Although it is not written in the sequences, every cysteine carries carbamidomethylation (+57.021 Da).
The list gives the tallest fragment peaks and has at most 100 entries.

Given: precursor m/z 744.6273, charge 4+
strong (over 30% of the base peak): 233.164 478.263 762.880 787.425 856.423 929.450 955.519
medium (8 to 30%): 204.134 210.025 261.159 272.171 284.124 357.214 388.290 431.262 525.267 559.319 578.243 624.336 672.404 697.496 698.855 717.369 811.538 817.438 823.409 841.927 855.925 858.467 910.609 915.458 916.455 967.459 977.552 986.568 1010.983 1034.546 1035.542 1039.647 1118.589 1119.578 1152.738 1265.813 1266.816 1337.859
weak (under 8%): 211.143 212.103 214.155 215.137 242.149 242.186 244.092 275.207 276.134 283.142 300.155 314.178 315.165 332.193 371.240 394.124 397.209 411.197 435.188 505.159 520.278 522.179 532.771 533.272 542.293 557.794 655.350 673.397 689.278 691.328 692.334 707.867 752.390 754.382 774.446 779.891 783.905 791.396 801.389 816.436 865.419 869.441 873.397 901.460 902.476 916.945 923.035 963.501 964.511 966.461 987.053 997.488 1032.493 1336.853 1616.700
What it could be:
1. IKDYGFAYRPGQQWFYPADLQVQGK - near certain
PTMs: none
Formula: C141H199N35O37
Calculated monoisotopic mass: 2974.4766 Da
Precursor error: +1.2 ppm
Intensity explained: 50%
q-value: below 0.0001
From protein: phosphoribosylglycinamide formyltransferase 1 (pvdF, Q9I184)
Location: 73-97
Protein's organism: Pseudomonas aeruginosa
Neutral mass: 2974.480 Da
Order not shown by the fragments: I1-K2, G5-R9, P10-Q12, G24-K25
Identified fragments: 955.519 [y9], 762.880 [b13(2+)], 787.425 [y7], 478.263 [y9(2+)], 929.450 [b15(2+)], 856.423 [b14(2+) iso1], 858.467 [y8], 1118.589 [y10], 855.925 [b14(2+)], 431.262 [y4], 672.404 [y6], 717.369 [y12-18(2+)], 284.124 [internal PAD], 525.267 [internal PADLQ], 1010.983 [b16(2+)], 559.319 [y5], 204.134 [y2], 698.855 [b12(2+)], 357.214 [b3], 624.336 [internal PADLQV], 332.193 [y3], 276.134 [internal GFA], 315.165 [y3-17], 242.186 [b2], 242.149 [internal LQ], 214.155 [internal LQ-28], 542.293 [y5-17], 520.278 [b4], 411.197 [internal PGQQ], 557.794 [b9(2+)], 283.142 [internal PGQ], 300.155 [internal ADL], 397.209 [internal PADL]
Probably co-isolated: LFQDYDLALLEVNPLVIKK/3 at m/z 744.43, with 261.159 [b2], 275.207 [y2], 388.290 [y3], 697.496 [y6], 811.538 [y7], 910.609 [y8], 966.461 [b8], 1039.647 [y9], 1152.738 [y10], 1265.813 [y11], 1336.853 [y12]

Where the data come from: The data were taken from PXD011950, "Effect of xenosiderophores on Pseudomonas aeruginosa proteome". The sample was taken from Pseudomonas aeruginosa PAO1. Sample conditions: strain: PAO1; material: cell lysate; medium: iron-starvation medium. Protease for the digest: trypsin. Data acquired on Q Exactive.